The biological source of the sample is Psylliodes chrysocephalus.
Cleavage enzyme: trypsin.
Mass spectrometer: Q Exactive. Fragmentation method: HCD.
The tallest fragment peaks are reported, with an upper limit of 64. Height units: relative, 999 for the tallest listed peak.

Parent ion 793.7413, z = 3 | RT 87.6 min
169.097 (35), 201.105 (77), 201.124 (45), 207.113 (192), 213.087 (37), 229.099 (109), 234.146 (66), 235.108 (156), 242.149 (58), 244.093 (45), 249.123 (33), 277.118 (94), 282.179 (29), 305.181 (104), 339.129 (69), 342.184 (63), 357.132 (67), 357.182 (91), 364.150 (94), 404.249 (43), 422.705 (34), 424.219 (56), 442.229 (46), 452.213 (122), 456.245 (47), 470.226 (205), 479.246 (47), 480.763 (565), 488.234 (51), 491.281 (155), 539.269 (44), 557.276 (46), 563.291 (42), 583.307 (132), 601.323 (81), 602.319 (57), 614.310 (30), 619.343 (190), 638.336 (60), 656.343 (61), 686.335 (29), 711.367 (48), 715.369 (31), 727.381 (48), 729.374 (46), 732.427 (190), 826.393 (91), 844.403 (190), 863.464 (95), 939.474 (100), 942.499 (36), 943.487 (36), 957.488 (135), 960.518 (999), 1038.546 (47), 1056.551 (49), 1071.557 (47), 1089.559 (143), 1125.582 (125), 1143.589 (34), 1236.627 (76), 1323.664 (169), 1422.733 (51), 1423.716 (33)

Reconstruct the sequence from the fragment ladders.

Charge 3+ and m/z 793.7413 put the neutral mass of the precursor at 2378.202 Da.

y ladder as read from the C-terminus, with water plus a proton (19.018) as the base:
y2 234.146: +215.128 = possibly K + S (order not shown)
y3 305.181: +71.035 = A
y4 404.249: +99.068 = V
y5 491.281: +87.032 = S
y6 619.343: +128.062 = Q
y7 732.427: +113.084 = L/I
y8 863.464: +131.037 = M
y9 960.518: +97.054 = P
y10 1089.559: +129.041 = E
y11 1236.627: +147.068 = F
y12 1323.664: +87.037 = S
y13 1422.733: +99.069 = V
What is left from the last y ion to MH+: 956.48 = a gap of unknown composition

b ladder, read from the N-terminal end, beginning with a proton (1.007):
b? 488.234: +487.227 = a gap of unknown composition
b? 601.323: +113.089 = L/I
b? 729.374: +128.051 = Q
b? 844.403: +115.029 = D
b? 957.488: +113.085 = L/I
b? 1056.551: +99.063 = V
b? 1143.589: +87.038 = S

What the steps support is (487.227 Da)LQDLVSFEPMLQSVA(215.128 Da); they leave the rest open. L is written for L/I.

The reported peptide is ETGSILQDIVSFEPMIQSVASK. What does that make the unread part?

The gap of 487.227 is ETGSI, calculated 487.228.
The gap of 215.128 is SK, calculated 215.127.
The peptide's calculated mass is 2378.204 Da.

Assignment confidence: 99%
Assigned peaks: 201.11 -> internal PM-CO, 201.12 -> internal SI, 207.11 -> internal SF-CO, 213.09 -> b2-H2O+, 229.10 -> internal PM, 234.15 -> y2+, 235.11 -> internal SF, 242.15 -> internal LQ, 244.09 -> internal QD, 249.12 -> internal FE-CO, 277.12 -> internal FE, 305.18 -> y3+, 342.18 -> internal PMI, 364.15 -> internal SFE, 404.25 -> y4+, 456.25 -> internal QDIV, 470.23 -> b5-H2O+, 480.76 -> y9++, 488.23 -> b5+, 491.28 -> y5+, 557.28 -> internal PMIQS, 583.31 -> b6-H2O+, 601.32 -> b6+, 602.32 -> y6-NH3+, 619.34 -> y6+, 656.34 -> internal PMIQSV, 711.37 -> b7-H2O+, 729.37 -> b7+, 732.43 -> y7+, 826.39 -> b8-H2O+, 844.40 -> b8+, 863.46 -> y8+, 939.47 -> b9-H2O+, 942.50 -> y9-H2O+, 943.49 -> y9-NH3+, 957.49 -> b9+, 960.52 -> y9+, 1038.55 -> b10-H2O+, 1056.55 -> b10+, 1071.56 -> y10-H2O+, 1089.56 -> y10+, 1125.58 -> y21++, 1143.59 -> b11+, 1236.63 -> y11+, 1323.66 -> y12+, 1422.73 -> y13+